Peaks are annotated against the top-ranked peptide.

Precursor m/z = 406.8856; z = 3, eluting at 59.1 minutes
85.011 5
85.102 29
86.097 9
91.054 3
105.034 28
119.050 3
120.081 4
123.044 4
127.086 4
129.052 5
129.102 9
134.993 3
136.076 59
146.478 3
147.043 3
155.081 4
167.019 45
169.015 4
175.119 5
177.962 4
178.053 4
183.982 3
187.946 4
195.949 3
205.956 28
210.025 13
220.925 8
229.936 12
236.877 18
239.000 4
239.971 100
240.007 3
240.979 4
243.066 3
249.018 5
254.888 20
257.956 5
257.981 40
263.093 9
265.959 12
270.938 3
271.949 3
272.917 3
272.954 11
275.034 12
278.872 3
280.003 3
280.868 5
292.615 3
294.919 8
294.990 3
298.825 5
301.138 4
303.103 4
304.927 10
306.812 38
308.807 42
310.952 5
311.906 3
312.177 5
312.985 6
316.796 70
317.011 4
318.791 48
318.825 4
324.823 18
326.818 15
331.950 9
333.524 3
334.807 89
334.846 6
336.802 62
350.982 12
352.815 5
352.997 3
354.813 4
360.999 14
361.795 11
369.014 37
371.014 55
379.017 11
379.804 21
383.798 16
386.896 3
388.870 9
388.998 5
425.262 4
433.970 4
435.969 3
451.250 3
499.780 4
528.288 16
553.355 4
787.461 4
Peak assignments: 175.119 is y1+ +R; 312.177 is y2+ +H; 425.262 is y3+ +L; 553.355 is y4+ +K; 787.461 is y6+ +SF; 451.250 is y7++ +N; 499.780 is y8++ +P; 333.524 is y8+++; 528.288 is y9++ +G; 86.097 is immonium L/I; 120.081 is immonium F; 136.076 is immonium Y
Putative IDs:
1. YGPNSFKLHR: 0.90
Modifications: none
Precursor error: +3.6 ppm
Explained intensity: 9%
Order not fixed by the main ion series: S5-F6

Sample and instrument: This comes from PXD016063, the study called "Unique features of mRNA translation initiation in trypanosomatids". Species listed for the study: Leishmania tarentolae and Trypanosoma cruzi strain CL Brener. Digestion of the proteins employed trypsin. The spectra were recorded on Q Exactive.